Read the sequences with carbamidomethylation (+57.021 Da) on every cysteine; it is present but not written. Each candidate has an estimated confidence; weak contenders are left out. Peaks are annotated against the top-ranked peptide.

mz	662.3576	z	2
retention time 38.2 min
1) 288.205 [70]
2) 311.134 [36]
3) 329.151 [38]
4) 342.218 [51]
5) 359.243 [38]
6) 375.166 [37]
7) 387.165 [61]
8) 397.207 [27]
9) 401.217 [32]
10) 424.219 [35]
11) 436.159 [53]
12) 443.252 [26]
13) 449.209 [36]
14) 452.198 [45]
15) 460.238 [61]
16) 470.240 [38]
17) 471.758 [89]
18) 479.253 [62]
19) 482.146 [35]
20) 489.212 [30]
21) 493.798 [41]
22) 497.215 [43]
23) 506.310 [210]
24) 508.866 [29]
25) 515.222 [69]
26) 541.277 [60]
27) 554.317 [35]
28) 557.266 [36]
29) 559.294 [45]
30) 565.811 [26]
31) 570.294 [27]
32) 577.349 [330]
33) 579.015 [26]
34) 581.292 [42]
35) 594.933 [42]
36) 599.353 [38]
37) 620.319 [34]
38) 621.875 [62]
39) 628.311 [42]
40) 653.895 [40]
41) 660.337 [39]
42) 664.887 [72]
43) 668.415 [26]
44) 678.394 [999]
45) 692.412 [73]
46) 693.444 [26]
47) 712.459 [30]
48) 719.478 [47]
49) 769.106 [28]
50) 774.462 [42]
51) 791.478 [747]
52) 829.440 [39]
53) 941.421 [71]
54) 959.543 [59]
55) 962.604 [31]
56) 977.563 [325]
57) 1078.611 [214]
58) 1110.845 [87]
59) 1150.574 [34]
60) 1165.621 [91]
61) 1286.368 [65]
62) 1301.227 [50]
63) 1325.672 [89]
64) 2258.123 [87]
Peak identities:
288.21 → y2
359.24 → y3
506.31 → y4
577.35 → y5
678.39 → y6
791.48 → y7
977.56 → y8
1078.61 → y9
342.22 → y3-NH3
774.46 → y7-NH3
959.54 → y8-H2O
329.15 → b4-H2O
515.22 → b5-H2O
628.31 → b6-H2O
375.17 → int(STW)
Plausible peptides:
1. SASTWLTAFALR, 99%
Modifications: none | Chemical formula: C61H94N16O17 | Calculated mass: 1322.6983 Da | Error: +1.8 ppm | Intensity explained: 59% | Bond coverage: 8 of 11 | Protein: Complement C5 (C5, P01031) | Protein positions: 1073-1084 | Order taken from the database: S1-S3, L11-R12

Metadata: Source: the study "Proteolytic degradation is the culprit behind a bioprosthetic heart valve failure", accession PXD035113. The sample analysed here came from Homo sapiens. Enzyme: trypsin. Instrument of acquisition: maXis.